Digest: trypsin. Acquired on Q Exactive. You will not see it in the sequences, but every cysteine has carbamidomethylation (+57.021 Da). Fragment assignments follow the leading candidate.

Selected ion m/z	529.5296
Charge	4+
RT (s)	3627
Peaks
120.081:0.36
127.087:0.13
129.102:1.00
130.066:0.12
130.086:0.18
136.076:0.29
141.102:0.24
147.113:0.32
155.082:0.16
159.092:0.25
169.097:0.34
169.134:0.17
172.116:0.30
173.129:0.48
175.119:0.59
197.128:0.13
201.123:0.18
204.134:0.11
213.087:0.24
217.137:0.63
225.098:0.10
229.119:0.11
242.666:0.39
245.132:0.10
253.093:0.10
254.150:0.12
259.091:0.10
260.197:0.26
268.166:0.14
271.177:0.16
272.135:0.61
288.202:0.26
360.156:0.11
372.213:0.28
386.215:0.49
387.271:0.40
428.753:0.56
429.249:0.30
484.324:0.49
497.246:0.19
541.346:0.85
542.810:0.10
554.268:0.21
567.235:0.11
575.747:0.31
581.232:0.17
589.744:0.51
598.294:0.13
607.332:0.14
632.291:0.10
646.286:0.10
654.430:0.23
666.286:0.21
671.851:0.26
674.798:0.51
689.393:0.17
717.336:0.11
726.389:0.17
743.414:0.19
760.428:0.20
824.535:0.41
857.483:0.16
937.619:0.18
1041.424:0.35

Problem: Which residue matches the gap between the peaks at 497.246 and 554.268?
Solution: The difference is 57.022, which corresponds to glycine (G), residue mass 57.021.

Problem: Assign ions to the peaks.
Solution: 175.119 y1 +R | 288.202 y2 +I | 387.271 y3 +V | 484.324 y4 +P | 242.666 y4²⁺ | 541.346 y5 +G | 271.177 y5²⁺ | 654.430 y6 +L | 824.535 y8 +GI | 937.619 y9 +L | 272.135 b2 +RD | 497.246 b4 +PQ | 554.268 b5 +G | 1041.424 b9 | 589.744 b10²⁺ +H | 646.286 b11²⁺ +L | 674.798 b12²⁺ +G | 666.286 b6-NH3 | 581.232 b10-NH3²⁺ | 254.150 int GPV | 268.166 int LGP

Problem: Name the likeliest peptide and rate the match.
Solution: RDPQGENEDHLGILGPVIR - high, 99%

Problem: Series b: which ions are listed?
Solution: b2, b4, b5, b9, b10, b11 and b12.

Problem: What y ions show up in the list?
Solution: y1, y2, y3, y4, y5, y6, y8 and y9.

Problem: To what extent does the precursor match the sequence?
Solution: The error is +1.1 ppm relative to the theoretical m/z of 529.5290.